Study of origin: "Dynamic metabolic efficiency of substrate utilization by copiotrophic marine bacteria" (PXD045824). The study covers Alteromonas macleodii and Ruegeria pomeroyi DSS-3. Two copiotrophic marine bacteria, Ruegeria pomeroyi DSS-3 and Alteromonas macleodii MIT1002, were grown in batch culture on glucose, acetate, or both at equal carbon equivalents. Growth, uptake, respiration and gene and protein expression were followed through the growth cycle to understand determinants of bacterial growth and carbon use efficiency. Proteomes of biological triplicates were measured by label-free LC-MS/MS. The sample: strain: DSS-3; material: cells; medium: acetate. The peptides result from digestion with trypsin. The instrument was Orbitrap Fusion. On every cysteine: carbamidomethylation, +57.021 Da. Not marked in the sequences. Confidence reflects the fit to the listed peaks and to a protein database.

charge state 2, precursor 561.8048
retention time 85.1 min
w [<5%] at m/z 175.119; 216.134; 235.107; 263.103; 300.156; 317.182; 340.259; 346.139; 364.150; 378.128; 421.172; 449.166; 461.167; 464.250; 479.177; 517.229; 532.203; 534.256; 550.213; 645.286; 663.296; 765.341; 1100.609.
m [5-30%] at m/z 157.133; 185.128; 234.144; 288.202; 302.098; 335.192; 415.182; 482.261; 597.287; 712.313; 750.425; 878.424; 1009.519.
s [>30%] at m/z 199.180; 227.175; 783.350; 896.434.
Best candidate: IILADDFTSK (prob. 0.99)
Molecular formula: C51H83N11O17 | Calculated monoisotopic mass: 1121.5968 Da | Precursor mass error: -1.6 ppm | Cleavages seen: 8 of 9 | Source protein: fructose-bisphosphate aldolase (fda, Q5LS70) | Location: 58-67 | Observed mass: 1121.595 Da
Ions assigned:
* 157.133 = int LA-CO
* 185.128 = int LA
* 199.180 = a2
* 216.134 = y2-H2O
* 227.175 = b2
* 234.144 = y2
* 235.107 = int DF-CO
* 263.103 = int DF
* 300.156 = int LAD
* 302.098 = int ADD
* 317.182 = y3-H2O
* 335.192 = y3
* 340.259 = b3
* 346.139 = int DFT-H2O
* 364.150 = int DFT
* 378.128 = int DDF
* 415.182 = int LADD
* 449.166 = int ADDF
* 464.250 = y4-H2O
* 479.177 = int DDFT
* 482.261 = y4
* 597.287 = y5
* 712.313 = y6
* 765.341 = y7-H2O
* 783.350 = y7
* 878.424 = y8-H2O
* 896.434 = y8
* 1009.519 = y9